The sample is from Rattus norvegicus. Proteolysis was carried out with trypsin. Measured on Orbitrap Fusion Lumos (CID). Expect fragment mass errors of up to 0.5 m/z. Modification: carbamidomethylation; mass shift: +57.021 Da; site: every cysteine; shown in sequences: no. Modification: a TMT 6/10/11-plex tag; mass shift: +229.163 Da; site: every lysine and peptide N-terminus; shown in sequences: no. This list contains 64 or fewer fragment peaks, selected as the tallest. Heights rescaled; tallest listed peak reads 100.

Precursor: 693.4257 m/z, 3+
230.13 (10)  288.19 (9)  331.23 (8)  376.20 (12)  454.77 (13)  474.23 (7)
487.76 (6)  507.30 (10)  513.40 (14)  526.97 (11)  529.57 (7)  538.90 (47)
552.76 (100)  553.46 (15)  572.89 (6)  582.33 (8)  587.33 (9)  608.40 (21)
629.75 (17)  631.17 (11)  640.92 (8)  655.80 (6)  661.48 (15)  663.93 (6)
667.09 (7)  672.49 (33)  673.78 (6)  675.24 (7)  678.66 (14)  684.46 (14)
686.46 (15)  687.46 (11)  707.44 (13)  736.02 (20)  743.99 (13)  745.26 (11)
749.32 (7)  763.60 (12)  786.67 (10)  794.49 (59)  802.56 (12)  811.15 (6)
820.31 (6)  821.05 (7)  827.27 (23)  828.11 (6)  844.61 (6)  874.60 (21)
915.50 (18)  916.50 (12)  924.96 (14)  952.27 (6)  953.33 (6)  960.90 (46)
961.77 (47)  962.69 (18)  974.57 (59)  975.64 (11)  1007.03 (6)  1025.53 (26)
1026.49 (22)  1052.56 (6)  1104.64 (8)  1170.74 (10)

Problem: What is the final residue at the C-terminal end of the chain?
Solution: Lysine, i.e. K.

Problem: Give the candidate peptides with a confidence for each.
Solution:
1. TYGKPVPGLVTMK (99%)

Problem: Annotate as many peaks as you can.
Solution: 552.76 is b6++ | 974.57 is y7 | 608.40 is y3 | 874.60 is y12++ | 736.02 is b10++ | 629.75 is b8++ | 686.46 is b9++ | 454.77 is b4++ | 707.44 is y4 | 802.56 is y5-H2O | 376.20 is y1 | 975.64 is y7 M+1 | 786.67 is b11++ | 507.30 is y2 | 1170.74 is y9 | 331.23 is b1 | 1104.64 is b6 | 487.76 is y7++

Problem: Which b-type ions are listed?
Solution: b1, b4, b6, b8, b9, b10 and b11.

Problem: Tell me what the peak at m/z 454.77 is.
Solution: The ion observed at m/z 454.77 is b4++. It represents the first 4 residues (TYGK), charge 2+.

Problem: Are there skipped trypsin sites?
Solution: Zero missed sites.

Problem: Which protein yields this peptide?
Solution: Alpha-1-macroglobulin (A1m, Q63041), residues 253 to 265 (other genes whose proteins hold it: 1).